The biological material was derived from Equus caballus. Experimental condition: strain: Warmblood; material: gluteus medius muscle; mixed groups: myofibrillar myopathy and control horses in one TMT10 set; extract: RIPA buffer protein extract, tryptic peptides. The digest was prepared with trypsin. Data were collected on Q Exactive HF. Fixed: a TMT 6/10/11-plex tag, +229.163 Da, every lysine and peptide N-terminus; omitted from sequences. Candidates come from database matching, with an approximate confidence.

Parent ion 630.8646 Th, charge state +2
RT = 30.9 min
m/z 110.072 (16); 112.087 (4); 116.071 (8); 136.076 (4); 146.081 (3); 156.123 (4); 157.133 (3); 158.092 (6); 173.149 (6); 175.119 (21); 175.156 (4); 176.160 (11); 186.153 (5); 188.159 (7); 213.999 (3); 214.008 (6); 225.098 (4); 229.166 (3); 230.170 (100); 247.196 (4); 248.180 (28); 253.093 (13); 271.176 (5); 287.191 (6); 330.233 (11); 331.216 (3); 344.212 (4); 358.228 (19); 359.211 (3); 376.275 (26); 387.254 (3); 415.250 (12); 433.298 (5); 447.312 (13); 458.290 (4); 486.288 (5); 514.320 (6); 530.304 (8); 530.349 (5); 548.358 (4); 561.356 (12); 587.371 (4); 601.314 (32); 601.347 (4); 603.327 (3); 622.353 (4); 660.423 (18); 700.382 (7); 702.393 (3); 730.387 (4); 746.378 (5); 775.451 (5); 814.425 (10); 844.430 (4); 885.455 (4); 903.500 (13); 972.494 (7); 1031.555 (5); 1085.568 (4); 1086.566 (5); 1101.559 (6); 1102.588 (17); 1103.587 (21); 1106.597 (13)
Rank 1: QGADVNAK
Assignment confidence: 99%
Runners-up: none
Mods: only the fixed ones
Chemical formula: C48[13C]8H95N13[15N]2O17
Calculated monoisotopic mass: 1259.7239 Da
Mass error: -7.4 ppm
Share of listed intensity explained: 48%
Backbone bonds with an ion: 7 of 7
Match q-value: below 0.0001
Organism: Equus caballus
Precursor neutral mass: 1259.715 Da
Order not shown by the fragments: none
Peak identities: whole tag (230.170) | a1 (330.233) | b1 (358.228) | y1 (376.275) | a2 (387.254) | b2 (415.250) | y2 (447.312) | a3 (458.290) | b3 (486.288) | y3 (561.356) | b4 (601.314) | parent-NH3²⁺ (622.353) | y4 (660.423) | b5 (700.382) | y5 (775.451) | b6 (814.425) | b7 (885.455) | y7 (903.500)